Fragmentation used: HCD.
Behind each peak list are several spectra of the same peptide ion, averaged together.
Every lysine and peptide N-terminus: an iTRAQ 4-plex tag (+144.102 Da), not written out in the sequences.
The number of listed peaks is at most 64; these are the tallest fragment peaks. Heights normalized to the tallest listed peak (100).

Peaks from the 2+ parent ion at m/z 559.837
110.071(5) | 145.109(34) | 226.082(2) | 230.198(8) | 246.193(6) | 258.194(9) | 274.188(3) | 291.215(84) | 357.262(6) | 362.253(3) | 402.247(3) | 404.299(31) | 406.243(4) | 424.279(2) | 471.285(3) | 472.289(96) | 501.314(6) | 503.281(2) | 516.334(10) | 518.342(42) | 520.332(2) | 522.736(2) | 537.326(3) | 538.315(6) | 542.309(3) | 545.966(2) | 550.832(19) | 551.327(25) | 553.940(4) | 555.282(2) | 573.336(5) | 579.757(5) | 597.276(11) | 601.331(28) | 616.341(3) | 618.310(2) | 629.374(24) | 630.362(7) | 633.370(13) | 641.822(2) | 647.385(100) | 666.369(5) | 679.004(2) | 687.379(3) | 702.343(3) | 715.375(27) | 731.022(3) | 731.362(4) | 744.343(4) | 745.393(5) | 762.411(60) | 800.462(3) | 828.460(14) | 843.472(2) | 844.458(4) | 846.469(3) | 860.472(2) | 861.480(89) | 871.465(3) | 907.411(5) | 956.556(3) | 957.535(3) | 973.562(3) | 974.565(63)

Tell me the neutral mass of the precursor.
1117.659 Da. Working: subtract the proton mass 1.00728 from the m/z, then multiply by 2.

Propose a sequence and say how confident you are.
IVDENIK, probability 0.99

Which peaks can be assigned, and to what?
647.385 is y4, 472.289 is b3, 861.480 is y6, 291.215 is y1, 762.411 is y5, 518.342 is y3, 145.109 is intact tag, 404.299 is y2, 601.331 is b4, 715.375 is b5, 551.327 is parent-NH3^2+, 629.374 is y4-H2O, 550.832 is parent-H2O^2+, 828.460 is b6, 258.194 is b1, 230.198 is a1, 630.362 is y4-NH3, 357.262 is b2, 501.314 is y3-NH3, 573.336 is a4, 844.458 is y6-NH3, 800.462 is a6, 687.379 is a5, 274.188 is y1-NH3, 843.472 is y6-H2O

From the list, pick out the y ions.
y1, y2, y3, y4, y5 and y6.

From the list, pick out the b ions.
b1, b2, b3, b4, b5 and b6.

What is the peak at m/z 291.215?
For m/z 291.215, the assignment is y1: the last residue (K), charge 1+.